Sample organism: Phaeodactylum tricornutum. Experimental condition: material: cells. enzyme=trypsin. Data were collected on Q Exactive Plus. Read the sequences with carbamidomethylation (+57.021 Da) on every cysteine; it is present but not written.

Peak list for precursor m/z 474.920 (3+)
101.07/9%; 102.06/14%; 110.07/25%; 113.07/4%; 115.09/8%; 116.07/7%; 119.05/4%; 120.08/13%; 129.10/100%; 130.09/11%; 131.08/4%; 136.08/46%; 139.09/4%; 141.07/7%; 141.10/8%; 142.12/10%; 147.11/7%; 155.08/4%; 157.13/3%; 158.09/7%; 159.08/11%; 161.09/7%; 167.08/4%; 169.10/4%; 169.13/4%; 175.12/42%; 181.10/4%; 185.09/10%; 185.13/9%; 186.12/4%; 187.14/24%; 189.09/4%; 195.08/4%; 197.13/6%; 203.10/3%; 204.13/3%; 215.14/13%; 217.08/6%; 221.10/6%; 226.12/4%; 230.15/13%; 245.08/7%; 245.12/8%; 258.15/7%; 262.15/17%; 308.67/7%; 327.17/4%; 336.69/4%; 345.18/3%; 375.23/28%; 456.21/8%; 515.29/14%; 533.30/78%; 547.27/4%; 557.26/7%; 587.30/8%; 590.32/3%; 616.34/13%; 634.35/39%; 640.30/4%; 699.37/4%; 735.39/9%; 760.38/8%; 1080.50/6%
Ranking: {"LTKDETTTGTLSR": "secure, 99%"}
Modified residues: none
Formula: C58H103N17O24
Theoretical neutral mass: 1421.7362 Da
Matched intensity: 52%
Bonds covered: 9 of 12
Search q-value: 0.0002
Source protein: PDZ domain-containing protein (PHATRDRAFT_47657, B7G4F8)
Position in protein: 463-475
Identified fragments: 102.06: immonium E | 131.08: internal-TG-CO | 141.07: internal-TG-H2O | 158.09: y1-NH3 | 159.08: internal-TG | 175.12: y1 | 185.09: internal-TT-H2O | 187.14: a2 | 197.13: b2-H2O | 203.10: internal-TT | 215.14: b2 | 217.08: internal-DE-CO | 230.15: internal-TK | 245.08: internal-DE | 245.12: y2-NH3 | 258.15: y5-H2O^2 | 262.15: y2 | 308.67: y6-H2O^2 | 375.23: y3 | 515.29: y5-H2O | 533.30: y5 | 587.30: b5 | 616.34: y6-H2O | 634.35: y6 | 735.39: y7 | 1080.50: y10